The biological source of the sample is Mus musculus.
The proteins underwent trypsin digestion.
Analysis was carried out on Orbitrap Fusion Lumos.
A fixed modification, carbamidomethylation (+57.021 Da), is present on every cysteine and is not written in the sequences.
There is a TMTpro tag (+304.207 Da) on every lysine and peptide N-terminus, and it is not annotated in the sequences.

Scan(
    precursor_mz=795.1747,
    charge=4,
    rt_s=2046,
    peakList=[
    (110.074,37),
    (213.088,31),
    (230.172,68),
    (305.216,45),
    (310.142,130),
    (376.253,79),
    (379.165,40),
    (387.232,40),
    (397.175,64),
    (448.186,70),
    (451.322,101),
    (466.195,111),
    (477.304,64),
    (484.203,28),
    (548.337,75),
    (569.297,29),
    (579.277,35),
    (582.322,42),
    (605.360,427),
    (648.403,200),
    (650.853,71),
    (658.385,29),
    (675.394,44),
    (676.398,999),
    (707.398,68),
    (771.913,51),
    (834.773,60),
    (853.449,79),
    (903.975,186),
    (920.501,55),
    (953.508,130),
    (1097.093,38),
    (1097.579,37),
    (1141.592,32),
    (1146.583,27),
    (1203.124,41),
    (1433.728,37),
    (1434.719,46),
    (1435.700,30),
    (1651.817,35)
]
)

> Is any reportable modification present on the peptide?
No, there is none to report.

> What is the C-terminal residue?
It is lysine (K).

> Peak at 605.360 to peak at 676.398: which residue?
Taking the difference yields 71.038, in agreement with alanine (A), residue mass 71.037.

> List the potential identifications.
ATAGAPPDSSLVTYELHSRPEQDK (confidence 99%)

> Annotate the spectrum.
y1 451.322, y5 920.501, y7^2+ 582.322, y8^2+ 650.853, y9^2+ 707.398, y10^2+ 771.913, y11^2+ 853.449, y11^3+ 569.297, y12^2+ 903.975, y13^2+ 953.508, y16^2+ 1097.093, y18^2+ 1203.124, y19^3+ 834.773, b1 376.253, b2 477.304, b3 548.337, b4 605.360, b5 676.398, b5-18 658.385, b10-18 1141.592, a5 648.403, PD internal 213.088, PPD internal 310.142, PPDS internal 397.175, PPDSS internal 484.203, H immonium 110.074, intact tag 305.216

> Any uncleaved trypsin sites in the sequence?
The peptide contains none.

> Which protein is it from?
Dynactin subunit 2 (Dctn2, Q99KJ8), residues 195 to 218.

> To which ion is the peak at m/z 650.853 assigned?
The ion at m/z 650.853 is y8^2+, corresponding to the last 8 residues (HSRPEQDK), charge 2+.

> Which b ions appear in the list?
b1, b2, b3, b4 and b5.